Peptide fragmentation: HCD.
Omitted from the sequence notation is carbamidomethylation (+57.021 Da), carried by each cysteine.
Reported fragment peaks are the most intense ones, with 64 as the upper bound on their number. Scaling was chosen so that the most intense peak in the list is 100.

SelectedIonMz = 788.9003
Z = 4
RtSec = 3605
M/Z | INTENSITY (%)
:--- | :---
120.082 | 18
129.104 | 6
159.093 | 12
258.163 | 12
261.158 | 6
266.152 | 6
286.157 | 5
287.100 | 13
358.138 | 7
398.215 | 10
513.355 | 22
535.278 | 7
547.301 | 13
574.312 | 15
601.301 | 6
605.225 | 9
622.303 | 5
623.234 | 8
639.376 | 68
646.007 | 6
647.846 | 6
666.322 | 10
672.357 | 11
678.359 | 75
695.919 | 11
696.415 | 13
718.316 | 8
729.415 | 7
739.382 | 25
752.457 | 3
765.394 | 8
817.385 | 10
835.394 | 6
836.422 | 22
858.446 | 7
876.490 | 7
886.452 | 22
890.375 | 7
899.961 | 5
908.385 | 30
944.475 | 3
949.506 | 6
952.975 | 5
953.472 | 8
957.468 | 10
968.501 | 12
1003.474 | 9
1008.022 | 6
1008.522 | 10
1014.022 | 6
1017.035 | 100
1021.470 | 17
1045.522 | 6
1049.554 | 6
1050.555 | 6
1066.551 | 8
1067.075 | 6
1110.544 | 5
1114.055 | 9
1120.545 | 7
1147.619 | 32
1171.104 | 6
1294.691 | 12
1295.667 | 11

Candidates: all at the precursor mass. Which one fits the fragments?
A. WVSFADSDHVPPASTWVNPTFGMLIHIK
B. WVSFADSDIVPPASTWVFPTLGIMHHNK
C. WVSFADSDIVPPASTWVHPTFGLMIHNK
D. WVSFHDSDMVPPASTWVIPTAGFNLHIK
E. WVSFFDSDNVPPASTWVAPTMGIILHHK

B, that is, WVSFADSDIVPPASTWVFPTLGIMHHNK. Matched b and y ions per candidate: 2 for A, 20 for B, 13 for C, 3 for D and 1 for E.

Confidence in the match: 0.99
Peak labels: 261.16 y2, 398.22 y3, 535.28 y4, 666.32 y5, 836.42 y7, 949.51 y8, 1050.56 y9, 1147.62 y10, 574.31 y10 2+, 1294.69 y11, 647.85 y11 2+, 968.50 y17 2+, 646.01 y17 3+, 1017.04 y18 2+, 678.36 y18 3+, 1066.55 y19 2+, 286.16 b2, 908.39 b8, 1021.47 b9, 1120.55 b10, 129.10 y1-H2O, 1008.02 y18-H2O 2+, 1008.52 y18-NH3 2+, 890.38 b8-H2O, 1003.47 b9-H2O, 258.16 a2, 266.15 internal PPA, 120.08 imm F, 159.09 imm W